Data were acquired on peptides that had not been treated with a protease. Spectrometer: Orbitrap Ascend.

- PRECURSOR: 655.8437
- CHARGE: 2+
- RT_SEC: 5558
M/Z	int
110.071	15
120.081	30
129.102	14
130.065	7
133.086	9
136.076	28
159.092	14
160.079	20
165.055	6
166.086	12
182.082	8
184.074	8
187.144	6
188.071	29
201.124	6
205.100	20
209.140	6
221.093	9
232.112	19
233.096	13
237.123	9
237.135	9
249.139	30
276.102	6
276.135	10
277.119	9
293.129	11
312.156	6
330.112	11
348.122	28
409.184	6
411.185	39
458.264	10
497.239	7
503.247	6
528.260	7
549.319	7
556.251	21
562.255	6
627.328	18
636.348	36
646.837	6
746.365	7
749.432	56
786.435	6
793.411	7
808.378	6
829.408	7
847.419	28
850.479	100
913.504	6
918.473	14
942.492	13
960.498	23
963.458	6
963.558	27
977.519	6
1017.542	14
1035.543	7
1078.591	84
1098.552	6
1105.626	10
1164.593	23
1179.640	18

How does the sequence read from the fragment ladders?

The precursor's neutral mass is 1309.673 Da, given m/z 655.8437 and charge 2+.

y series, C-terminal end first, starting from the mass of water plus a proton (19.018):
y1 166.086: +147.068 = F
y ion 549.319: +383.233 = a gap, not read here
y ion 636.348: +87.029 = S
y ion 749.432: +113.084 = L/I
y ion 850.479: +101.047 = T
y ion 963.558: +113.079 = L/I
y ion 1078.591: +115.033 = D
y ion 1179.640: +101.049 = T
Taking the last y ion from MH+ leaves 131.04 = M

b ladder (N-terminus first), start = proton (1.007):
b2 233.096: +232.089 = a gap, perhaps M + T
b3 348.122: +115.026 = D
b5 562.255: +214.133 = a gap, perhaps L/I + T
b ion 918.473: +356.218 = a gap, not read here
b ion 1017.542: +99.069 = V
Going from the last b ion to the whole peptide (MH+ minus water): 275.13 = a gap, perhaps F + Q, or K + M(+15.99)

From b 918.473, y 549.319 and the neutral mass: 156.10 = R
From b 1017.542, y 166.086 and the neutral mass: 128.06 = Q

This spectrum was matched to MTDLTLSRVQF, which has a computed mass of 1309.670 Da. The mass differences alone cannot distinguish L from I.

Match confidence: 99%
Annotation: y1 at 166.086 | y4 at 549.319 | y5 at 636.348 | y6 at 749.432 | y7 at 850.479 | y8 at 963.558 | y9 at 1078.591 | y10 at 1179.640 | b2 at 233.096 | b3 at 348.122 | b5 at 562.255 | b8 at 918.473 | b9 at 1017.542 | y2-H2O at 276.135 | y2-NH3 at 277.119 | b3-H2O at 330.112 | a2 at 205.100 | p-H2O++ at 646.837 | internal LS at 201.124 | imm F at 120.081